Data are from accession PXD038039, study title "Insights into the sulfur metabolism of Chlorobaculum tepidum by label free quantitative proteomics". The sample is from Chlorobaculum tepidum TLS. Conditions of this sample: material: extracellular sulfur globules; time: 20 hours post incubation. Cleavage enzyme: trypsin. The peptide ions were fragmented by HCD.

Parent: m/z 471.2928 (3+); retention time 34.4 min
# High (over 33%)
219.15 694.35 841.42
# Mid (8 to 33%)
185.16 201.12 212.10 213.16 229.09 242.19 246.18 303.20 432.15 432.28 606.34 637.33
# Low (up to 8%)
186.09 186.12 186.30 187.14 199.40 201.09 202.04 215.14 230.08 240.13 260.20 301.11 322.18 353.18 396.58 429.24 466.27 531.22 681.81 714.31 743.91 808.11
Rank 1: IKAVVQNNIVSVK
Probability: 0.90
Molecular formula: C63H114N18O18
Mass error: +0.5 ppm
Explained intensity: 7%
Cleavages seen: 3 of 12
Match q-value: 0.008
Taxon: Chlorobaculum tepidum
Observed mass: 1410.857 Da
Residues whose order the peaks leave open: I1-K2, A3-I9, V10-S11, V12-K13
Peak identities:
242.19: b2
246.18: y2
432.28: y4